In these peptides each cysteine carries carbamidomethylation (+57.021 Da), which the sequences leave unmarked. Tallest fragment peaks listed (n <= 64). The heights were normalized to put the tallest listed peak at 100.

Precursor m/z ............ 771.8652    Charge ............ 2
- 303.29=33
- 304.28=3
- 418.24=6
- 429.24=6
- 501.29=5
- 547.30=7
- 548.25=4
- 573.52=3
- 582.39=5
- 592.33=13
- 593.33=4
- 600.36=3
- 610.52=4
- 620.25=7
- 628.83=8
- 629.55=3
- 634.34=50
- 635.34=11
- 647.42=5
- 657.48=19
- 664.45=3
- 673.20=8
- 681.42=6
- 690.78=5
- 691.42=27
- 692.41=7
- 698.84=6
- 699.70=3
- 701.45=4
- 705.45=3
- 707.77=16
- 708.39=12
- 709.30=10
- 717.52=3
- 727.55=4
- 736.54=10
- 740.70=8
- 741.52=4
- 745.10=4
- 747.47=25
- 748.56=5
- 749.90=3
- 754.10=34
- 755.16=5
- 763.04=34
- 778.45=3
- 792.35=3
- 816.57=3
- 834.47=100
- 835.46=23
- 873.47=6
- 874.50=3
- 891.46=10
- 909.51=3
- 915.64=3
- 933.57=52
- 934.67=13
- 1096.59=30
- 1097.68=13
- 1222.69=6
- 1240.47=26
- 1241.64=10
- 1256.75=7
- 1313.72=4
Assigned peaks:
- y(2)+ +KR, 303.29
- y(3)+ +D, 418.24
- y(4)+ +E, 547.30
- y(5)+ +S, 634.34
- y(6)+ +I, 747.47
- y(7)+ +S, 834.47
- y(8)+ +V, 933.57
- y(9)+ +Y, 1096.59
- y(10)+ +C, 1256.75
- y(10)++, 628.83
- y(11)+ +G, 1313.72
- y(11)++, 657.48
- y(12)++ +T, 707.77
- y(13)++ +G, 736.54
- b(9)+, 909.51
- b(12)+ +SED, 1240.47
- b(5)-H2O+, 429.24
- b(6)-H2O+, 592.33
- b(7)-H2O+, 691.42
- b(8)-H2O+, 778.45
- b(9)-H2O+, 891.46
- a(6)+, 582.39
- a(7)+, 681.42
- p-H2O++, 763.04
- b(6)-H2O+ iso1, 593.33
- y(5)+ iso1, 635.34
- b(7)-H2O+ iso1, 692.41
- y(6)+ iso1, 748.56
- y(7)+ iso1, 835.46
- y(8)+ iso1, 934.67
- y(9)+ iso1, 1097.68
- b(12)+ iso1, 1241.64
Leading candidate: AGTGCYVSISEDKR
Assignment confidence: high, 99%
Theoretical neutral mass: 1541.7144 Da
Precursor error: +0.9 ppm
Cleavages seen: 12 of 13
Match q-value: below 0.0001
Source protein: Uncharacterized protein SAV1921 (SAV1921, Q99SW6)
Organism: Staphylococcus aureus

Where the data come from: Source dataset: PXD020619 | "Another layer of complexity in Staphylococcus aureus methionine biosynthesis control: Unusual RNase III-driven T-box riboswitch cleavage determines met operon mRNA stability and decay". Sampled organism(s): Staphylococcus aureus subsp. aureus str. Newman. The digest was prepared with trypsin. These are CID spectra. Fragments were measured at unit resolution, so match them within 0.5 m/z.